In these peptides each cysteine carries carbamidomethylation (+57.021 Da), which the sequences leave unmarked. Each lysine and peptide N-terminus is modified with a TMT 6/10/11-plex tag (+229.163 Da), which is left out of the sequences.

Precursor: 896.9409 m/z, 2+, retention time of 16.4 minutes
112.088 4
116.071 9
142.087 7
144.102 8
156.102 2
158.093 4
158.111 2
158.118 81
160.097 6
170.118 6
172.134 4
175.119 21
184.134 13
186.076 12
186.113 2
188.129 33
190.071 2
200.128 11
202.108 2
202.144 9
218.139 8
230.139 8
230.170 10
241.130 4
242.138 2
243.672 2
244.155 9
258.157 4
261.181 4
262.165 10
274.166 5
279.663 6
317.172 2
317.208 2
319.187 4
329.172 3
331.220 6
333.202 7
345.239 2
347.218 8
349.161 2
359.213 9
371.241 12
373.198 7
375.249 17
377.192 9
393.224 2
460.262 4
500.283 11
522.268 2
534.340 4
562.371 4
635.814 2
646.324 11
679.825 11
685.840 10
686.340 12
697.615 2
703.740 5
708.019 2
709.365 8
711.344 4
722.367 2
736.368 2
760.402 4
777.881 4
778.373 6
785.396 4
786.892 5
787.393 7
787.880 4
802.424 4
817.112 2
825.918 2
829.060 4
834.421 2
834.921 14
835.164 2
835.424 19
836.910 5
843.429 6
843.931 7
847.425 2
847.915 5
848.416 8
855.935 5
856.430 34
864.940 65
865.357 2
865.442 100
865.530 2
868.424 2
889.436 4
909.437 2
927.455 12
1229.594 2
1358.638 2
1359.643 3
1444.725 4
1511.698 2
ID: ETGERPSNEEIM(+15.99)R (highly likely)
Modifications: oxidation on M12
Molecular formula: C69[13C]4H122N21[15N]O28S
Monoisotopic mass: 1791.8624 Da
Mass error: +2.7 ppm
Backbone bonds with an ion: 8 of 12
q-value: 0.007
Protein match: Mitochondrial proton/calcium exchanger protein (Letm1, Q9Z2I0)
Protein positions: 294-306
Taxon: Mus musculus
Order not shown by the fragments: G3-E4, P6-E9
Fragment assignments: 112.088 is imm. R-17; 158.093 is y1-17; 175.119 is y1; 230.170 is whole tag; 258.157 is y2-64; 331.220 is a1; 359.213 is b1; 371.241 is y3-64; 460.262 is b2; 500.283 is y4-64; 646.324 is b4; 679.825 is b10^2; 736.368 is b11^2; 785.396 is b5-17; 802.424 is b5; 864.940 is prec-64^2; 865.442 is prec-64^2 isotope; 927.455 is y8-64; 1229.594 is b9; 1358.638 is b10

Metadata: Organism: Mus musculus. Recorded for this sample: strain: C57BL/6 background; material: tibialis anterior muscle; health: mixed: healthy and Duchenne muscular dystrophy models; multiplexed genotypes: wild type, mdx, mdx52 (3 mice each); fraction: IEF fraction 43. Digest: trypsin. The instrument in this experiment was Q Exactive; ions were fragmented by HCD.